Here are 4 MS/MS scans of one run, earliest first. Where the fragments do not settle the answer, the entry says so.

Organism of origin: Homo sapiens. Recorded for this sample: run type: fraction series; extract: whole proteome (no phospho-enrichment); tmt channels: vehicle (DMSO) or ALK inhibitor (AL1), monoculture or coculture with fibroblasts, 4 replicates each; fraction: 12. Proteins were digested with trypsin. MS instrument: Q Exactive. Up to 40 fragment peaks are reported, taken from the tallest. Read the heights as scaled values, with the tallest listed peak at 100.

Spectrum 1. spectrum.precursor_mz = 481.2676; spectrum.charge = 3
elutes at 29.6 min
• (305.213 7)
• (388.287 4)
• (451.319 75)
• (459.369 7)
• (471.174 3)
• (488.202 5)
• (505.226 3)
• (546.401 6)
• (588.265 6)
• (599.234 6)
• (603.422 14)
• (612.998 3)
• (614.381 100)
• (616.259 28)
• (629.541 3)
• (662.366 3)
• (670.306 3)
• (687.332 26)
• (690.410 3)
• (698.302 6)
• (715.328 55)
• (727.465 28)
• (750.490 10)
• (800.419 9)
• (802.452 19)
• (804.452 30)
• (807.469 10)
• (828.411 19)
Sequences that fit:
- NGRC(+57.02)QVLYK(+304.21)	99%
Modified residues: carbamidomethylation on C4 and a TMTpro tag on K9
Explained peaks: 305.213 tag ion, 451.319 y(1), 471.174 b(4)-NH3, 488.202 b(4), 588.265 a(5), 599.234 b(5)-NH3, 614.381 y(2), 616.259 b(5), 687.332 a(6), 698.302 b(6)-NH3, 715.328 b(6), 727.465 y(3), 800.419 a(7), 828.411 b(7)

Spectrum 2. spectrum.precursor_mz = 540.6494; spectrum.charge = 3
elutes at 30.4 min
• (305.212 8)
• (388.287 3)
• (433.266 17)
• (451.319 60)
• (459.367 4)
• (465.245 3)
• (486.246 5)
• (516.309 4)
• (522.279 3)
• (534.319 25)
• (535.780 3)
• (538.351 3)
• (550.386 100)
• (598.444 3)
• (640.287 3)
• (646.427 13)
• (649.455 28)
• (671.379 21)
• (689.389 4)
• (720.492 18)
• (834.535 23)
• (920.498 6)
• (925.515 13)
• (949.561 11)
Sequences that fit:
- (+304.21)-QTHN(+0.98)NAVVK(+304.21)	65%
- (+304.21)-QTHNN(+0.98)AVVK(+304.21)	30%
Positional isomers that this scan does not fully resolve.
Explained peaks for the first candidate: 305.212 tag ion, 451.319 y(1), 486.246 b(6)++, 516.309 b(2)-H2O, 534.319 b(2), 535.780 b(7)++, 550.386 y(2), 649.455 y(3), 671.379 b(3), 720.492 y(4), 834.535 y(5), 949.561 y(6)

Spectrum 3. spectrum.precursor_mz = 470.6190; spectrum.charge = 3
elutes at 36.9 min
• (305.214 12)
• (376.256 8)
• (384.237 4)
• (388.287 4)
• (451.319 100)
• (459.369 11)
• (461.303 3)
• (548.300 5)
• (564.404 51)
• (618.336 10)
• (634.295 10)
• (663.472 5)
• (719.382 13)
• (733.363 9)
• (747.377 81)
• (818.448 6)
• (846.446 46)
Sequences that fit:
- INRAYEVLK(+304.21)	99%
Modified residues: a TMTpro tag on K9
Explained peaks: 305.214 tag ion, 384.237 b(3), 451.319 y(1), 564.404 y(2), 618.336 b(5), 663.472 y(3), 719.382 a(6), 747.377 b(6), 818.448 a(7), 846.446 b(7)

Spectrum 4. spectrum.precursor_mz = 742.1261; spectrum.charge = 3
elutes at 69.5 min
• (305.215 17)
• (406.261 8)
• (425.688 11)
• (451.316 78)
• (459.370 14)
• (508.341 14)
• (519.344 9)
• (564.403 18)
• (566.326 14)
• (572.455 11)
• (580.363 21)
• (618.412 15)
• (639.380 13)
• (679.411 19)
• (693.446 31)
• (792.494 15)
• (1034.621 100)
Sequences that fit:
- (+304.21)-FNLILRQPMILEK(+304.21) at M+1	99%
Modified residues: a TMTpro tag on the N-terminus and a TMTpro tag on K13
Explained peaks: 305.215 tag ion, 451.316 y(1), 566.326 b(2), 580.363 y(2), 679.411 b(3), 693.446 y(3), 792.494 b(4), 1034.621 y(6)